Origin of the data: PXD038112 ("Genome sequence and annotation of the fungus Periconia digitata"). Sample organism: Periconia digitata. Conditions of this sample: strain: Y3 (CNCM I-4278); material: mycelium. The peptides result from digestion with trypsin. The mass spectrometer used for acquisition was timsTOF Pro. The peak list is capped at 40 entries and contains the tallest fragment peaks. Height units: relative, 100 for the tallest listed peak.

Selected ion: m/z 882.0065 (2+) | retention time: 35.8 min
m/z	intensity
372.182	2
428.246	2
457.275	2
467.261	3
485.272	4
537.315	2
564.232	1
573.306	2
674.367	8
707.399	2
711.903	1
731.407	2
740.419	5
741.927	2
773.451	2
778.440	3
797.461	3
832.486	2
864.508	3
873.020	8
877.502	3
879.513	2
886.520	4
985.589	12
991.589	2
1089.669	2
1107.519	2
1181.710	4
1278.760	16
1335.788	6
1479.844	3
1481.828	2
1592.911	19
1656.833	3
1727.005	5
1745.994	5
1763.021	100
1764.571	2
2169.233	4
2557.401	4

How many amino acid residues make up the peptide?
18 residues long.

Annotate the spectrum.
674.367 = y6 | 773.451 = y7 +V | 886.520 = y8 +I | 985.589 = y9 +V | 1181.710 = y11 +PV | 1278.760 = y12 +P | 1335.788 = y13 +G | 711.903 = y14^2 +S | 1479.844 = y15 +G | 740.419 = y15^2 | 1592.911 = y16 +I | 832.486 = y17^2 +A | 428.246 = b5 | 485.272 = b6 +G | 778.440 = b9 +PPV | 877.502 = b10 +V | 1089.669 = b12 +IV | 731.407 = y15-H2O^2 | 467.261 = b6-H2O | 457.275 = a6 | 873.020 = parent-H2O^2 | 1763.021 = parent

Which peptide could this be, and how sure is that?
VAIGSGPPVVIVTTIDPK - near certain, 99%

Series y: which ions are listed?
y6, y7, y8, y9, y11, y12, y13, y14, y15, y16 and y17.

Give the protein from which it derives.
Glycosyltransferase family 34 protein (PDIGIT_LOCUS1039, A0A9W4U5G3), residues 77 to 94.

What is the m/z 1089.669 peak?
Identity of m/z 1089.669: b12 - the first 12 residues (VAIGSGPPVVIV), charge 1+.